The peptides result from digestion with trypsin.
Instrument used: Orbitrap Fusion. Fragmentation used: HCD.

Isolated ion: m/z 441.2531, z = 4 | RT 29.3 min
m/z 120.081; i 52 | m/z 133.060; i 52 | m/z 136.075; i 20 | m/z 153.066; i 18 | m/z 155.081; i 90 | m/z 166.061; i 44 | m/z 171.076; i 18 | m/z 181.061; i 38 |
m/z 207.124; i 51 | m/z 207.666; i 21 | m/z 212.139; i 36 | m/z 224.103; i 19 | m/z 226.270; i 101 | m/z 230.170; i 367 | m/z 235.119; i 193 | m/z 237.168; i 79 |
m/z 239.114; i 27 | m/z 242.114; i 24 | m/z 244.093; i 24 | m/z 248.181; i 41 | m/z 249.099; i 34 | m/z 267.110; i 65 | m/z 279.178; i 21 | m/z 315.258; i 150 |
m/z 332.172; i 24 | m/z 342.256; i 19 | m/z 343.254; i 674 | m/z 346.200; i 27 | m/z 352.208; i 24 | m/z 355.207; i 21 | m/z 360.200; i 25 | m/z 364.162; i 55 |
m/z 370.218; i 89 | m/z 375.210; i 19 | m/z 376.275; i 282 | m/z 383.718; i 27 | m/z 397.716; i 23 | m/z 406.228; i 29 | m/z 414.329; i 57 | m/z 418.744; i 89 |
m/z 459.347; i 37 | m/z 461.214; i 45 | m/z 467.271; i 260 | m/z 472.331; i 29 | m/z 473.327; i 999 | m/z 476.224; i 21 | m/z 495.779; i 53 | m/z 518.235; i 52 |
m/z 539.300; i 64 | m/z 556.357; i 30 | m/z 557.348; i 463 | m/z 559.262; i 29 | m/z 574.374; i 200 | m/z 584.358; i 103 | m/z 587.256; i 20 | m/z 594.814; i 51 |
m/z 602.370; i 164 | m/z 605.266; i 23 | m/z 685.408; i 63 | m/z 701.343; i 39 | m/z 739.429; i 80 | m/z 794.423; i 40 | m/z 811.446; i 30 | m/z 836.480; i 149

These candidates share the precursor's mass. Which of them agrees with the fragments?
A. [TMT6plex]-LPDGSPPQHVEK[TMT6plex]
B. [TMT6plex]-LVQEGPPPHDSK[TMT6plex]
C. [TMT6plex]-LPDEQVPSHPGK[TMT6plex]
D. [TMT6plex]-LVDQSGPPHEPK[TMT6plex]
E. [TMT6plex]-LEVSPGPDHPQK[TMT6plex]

D

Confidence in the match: confident
Peak annotations:
| m/z | ion |
|---|---|
| 155.08 | GP internal |
| 207.12 | PH-CO internal |
| 224.10 | SGP-H2O internal |
| 230.17 | intact tag |
| 235.12 | PH internal |
| 237.17 | y2^2 |
| 239.11 | HE-CO internal |
| 242.11 | SGP internal |
| 244.09 | DQ internal |
| 249.10 | HE-H2O internal |
| 267.11 | HE internal |
| 315.26 | a1 |
| 332.17 | PPH internal |
| 343.25 | b1 |
| 364.16 | PHE internal |
| 370.22 | y4^2 |
| 376.28 | y1 |
| 414.33 | a2 |
| 418.74 | y5^2 |
| 461.21 | PPHE internal |
| 467.27 | y6^2 |
| 473.33 | y2 |
| 495.78 | y7^2 |
| 539.30 | y8^2 |
| 557.35 | b3 |
| 584.36 | y3-H2O |
| 594.81 | y9-NH3^2 |
| 602.37 | y3 |
| 685.41 | b4 |
| 739.43 | y4 |
| 811.45 | b6-H2O |
| 836.48 | y5 |